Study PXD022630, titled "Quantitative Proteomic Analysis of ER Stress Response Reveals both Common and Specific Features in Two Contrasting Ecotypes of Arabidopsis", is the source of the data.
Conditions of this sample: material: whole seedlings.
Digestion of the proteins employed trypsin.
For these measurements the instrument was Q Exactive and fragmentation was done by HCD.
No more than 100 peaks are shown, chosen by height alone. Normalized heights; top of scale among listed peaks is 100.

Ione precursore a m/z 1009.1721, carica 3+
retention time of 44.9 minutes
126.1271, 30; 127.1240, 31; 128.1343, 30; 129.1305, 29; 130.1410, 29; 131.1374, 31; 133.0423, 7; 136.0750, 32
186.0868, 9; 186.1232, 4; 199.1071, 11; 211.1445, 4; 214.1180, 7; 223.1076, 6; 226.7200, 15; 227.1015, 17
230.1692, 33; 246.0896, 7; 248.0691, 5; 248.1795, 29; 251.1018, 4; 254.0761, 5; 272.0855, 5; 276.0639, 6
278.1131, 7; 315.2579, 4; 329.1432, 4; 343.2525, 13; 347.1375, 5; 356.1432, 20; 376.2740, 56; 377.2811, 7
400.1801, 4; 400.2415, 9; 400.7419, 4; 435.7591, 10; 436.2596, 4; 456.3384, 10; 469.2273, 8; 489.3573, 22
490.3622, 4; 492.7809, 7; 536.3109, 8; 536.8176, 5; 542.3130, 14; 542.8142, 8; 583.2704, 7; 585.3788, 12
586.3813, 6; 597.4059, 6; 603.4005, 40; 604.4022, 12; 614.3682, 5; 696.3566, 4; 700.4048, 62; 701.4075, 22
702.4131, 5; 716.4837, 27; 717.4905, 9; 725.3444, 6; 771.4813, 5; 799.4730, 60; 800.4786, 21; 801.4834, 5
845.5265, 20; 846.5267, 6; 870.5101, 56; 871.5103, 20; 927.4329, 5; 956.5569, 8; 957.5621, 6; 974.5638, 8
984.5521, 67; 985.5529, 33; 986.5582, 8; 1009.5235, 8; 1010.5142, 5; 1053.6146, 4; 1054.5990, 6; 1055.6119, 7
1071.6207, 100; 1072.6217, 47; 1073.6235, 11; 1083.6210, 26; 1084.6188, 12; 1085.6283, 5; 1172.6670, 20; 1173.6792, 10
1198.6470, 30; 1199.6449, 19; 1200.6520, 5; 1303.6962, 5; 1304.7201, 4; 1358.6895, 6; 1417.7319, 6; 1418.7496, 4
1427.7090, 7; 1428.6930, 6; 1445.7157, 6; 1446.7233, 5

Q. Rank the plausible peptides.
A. [TMT6plex]-LLEDVANVDC[Carbamidomethyl]SYNMTPEELNIK[TMT6plex]
Estimated probability: 0.99

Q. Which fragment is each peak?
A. y7 at 1071.6207; b7 at 984.5521; b4 at 700.4048; b5 at 799.4730; y1 at 376.2740; b6 at 870.5101; y7+i at 1072.6217; y3 at 603.4005; b7+i at 985.5529; intact tag at 230.1692; Y immonium at 136.0750; tag reporter at 131.1374; tag reporter at 127.1240; b9 at 1198.6470; tag reporter at 128.1343; tag reporter at 126.1271; tag reporter at 129.1305; tag reporter at 130.1410; y4 at 716.4837; b8 at 1083.6210; b4+i at 701.4075; y2 at 489.3573; b5+i at 800.4786; int PEE at 356.1432; b6+i at 871.5103; y5 at 845.5265; y8 at 1172.6670; b9+i at 1199.6449; int PE at 227.1015; b1 at 343.2525; b3 at 585.3788; b8+i at 1084.6188; y3+i at 604.4022; y7+2i at 1073.6235; int TP at 199.1071; y8+i at 1173.6792; b2 at 456.3384; int AN at 186.0868; y4+i at 717.4905; y6 at 974.5638; y7(2+) at 536.3109; int PEEL at 469.2273; b7+2i at 986.5582; y6-H2O at 956.5569; C(cam) immonium at 133.0423; int NM at 246.0896; int YN at 278.1131; y1+i at 377.2811; b11-H2O at 1427.7090; int PEELN at 583.2704; a8 at 1055.6119; int NV at 214.1180; b11-NH3 at 1428.6930; y5+i at 846.5267; int SY-CO at 223.1076; y7-NH3 at 1054.5990; y6-H2O+i at 957.5621; b3+i at 586.3813; int DC[Carbamidomethyl] at 276.0639; b11 at 1445.7157; a11 at 1417.7319; y9 at 1303.6962; int C[Carbamidomethyl]S at 248.0691; y7(2+)+i at 536.8176; a5 at 771.4813; int NMT at 347.1375; b9+2i at 1200.6520; b5+2i at 801.4834; b11+i at 1446.7233; b4+2i at 702.4131; b8+2i at 1085.6283; y2+i at 490.3622; int DVAN at 400.1801; a1 at 315.2579; a11+i at 1418.7496; y7-H2O at 1053.6146; int NVD at 329.1432; y9+i at 1304.7201; int PEELNI at 696.3566; int SY at 251.1018; int NV-CO at 186.1232